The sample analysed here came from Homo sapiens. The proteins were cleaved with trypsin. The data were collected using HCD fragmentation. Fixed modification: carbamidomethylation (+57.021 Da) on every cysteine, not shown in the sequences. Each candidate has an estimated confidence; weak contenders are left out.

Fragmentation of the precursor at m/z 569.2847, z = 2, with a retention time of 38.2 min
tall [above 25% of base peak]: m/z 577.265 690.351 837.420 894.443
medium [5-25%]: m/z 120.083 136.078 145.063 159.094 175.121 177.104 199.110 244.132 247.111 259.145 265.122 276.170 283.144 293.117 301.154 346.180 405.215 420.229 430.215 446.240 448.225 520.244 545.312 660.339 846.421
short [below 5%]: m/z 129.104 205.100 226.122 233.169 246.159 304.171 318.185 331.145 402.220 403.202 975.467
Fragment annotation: immonium F (120.08); b2 (145.06); y1 (175.12); internal-GF-CO (177.10); internal-GF (205.10); b3-H2O (226.12); b3 (244.13); y2-NH3 (259.15); y2 (276.17); b4-H2O (283.14); b4 (301.15); internal-VGF (304.17); internal-GFL (318.19); y3 (405.22); a5 (420.23); b5-H2O (430.22); b5 (448.23); y4 (520.24); y5 (577.27); y6 (690.35); y7 (837.42); y8 (894.44)
Proposed sequence: SGVGFLGDETR - 99%
Modified residues: none; Formula: C48H76N14O18; Monoisotopic mass: 1136.5462 Da; Bonds covered: 9 of 10; Measured neutral mass: 1136.555 Da; Stretches of unproven order: S1-G2